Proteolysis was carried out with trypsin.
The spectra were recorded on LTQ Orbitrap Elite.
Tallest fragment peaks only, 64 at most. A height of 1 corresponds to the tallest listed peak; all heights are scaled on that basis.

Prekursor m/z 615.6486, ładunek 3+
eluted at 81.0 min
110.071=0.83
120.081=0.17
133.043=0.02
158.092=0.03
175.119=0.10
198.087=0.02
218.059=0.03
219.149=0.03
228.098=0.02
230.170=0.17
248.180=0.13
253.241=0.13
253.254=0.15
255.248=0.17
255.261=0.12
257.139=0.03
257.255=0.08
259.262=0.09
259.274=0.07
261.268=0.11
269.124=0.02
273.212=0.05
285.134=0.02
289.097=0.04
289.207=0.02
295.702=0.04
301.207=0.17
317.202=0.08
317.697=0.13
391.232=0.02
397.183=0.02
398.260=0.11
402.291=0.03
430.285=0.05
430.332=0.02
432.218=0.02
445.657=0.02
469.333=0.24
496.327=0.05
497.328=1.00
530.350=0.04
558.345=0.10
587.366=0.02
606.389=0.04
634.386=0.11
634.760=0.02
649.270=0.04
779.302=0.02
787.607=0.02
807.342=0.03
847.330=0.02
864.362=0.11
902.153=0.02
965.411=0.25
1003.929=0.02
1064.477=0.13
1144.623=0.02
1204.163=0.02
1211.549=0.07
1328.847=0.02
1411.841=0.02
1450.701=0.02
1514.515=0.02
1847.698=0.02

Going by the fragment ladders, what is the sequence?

From precursor m/z 615.6486 and charge 3+, the neutral mass comes to 1843.924 Da.

Take water plus a proton (19.018) as the start and read the y series from the C-terminus:
y1 175.119: +156.101 = R
y3 432.218: +257.099 = a gap consistent with A + W, or C(+57.02) + P, or E + Q
y5 649.270: +217.052 = a gap consistent with C(+57.02) + G
y7 807.342: +158.072 = a gap consistent with A + S, or G + T
y8 864.362: +57.020 = G
y9 965.411: +101.049 = T
y10 1064.477: +99.066 = V
y11 1211.549: +147.072 = F
Subtracting the last y ion from MH+: 633.38 = a gap, not read here

With a proton (1.007) as the starting point, the b ladder from the N-terminus reads:
b1 301.207: +300.200 = A with the terminal +229.16
b2 398.260: +97.053 = P
b3 497.328: +99.068 = V
b4 634.386: +137.058 = H

That gives [TMT6plex]-APVHFVTG[158.072][217.052][257.099]R; these steps do not settle the rest.

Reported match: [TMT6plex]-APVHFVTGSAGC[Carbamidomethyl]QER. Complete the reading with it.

SA weighs 158.069, for the gap of 158.072.
GC[Carbamidomethyl] weighs 217.052, for the gap of 217.052.
QE weighs 257.101, for the gap of 257.099.
Peptide mass: 1843.920 Da (calculated).

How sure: very strong, 99%
Fragment ions: 175.119 = y1 +R, 432.218 = y3 +QE, 649.270 = y5 +GC[Carbamidomethyl], 807.342 = y7 +SA, 864.362 = y8 +G, 965.411 = y9 +T, 1064.477 = y10 +V, 1211.549 = y11 +F, 301.207 = b1 +[TMT6plex]-A, 398.260 = b2 +P, 497.328 = b3 +V, 634.386 = b4 +H, 317.697 = b4++, 391.232 = b5++ +F, 158.092 = y1-NH3, 847.330 = y8-NH3, 273.212 = a1, 469.333 = a3, 606.389 = a4, 218.059 = int(GC[Carbamidomethyl]), 257.139 = int(HF-CO), 285.134 = int(HF), 289.097 = int(C[Carbamidomethyl]Q), 110.071 = imm(H), 120.081 = imm(F), 133.043 = imm(C(cam)), 230.170 = cleaved tag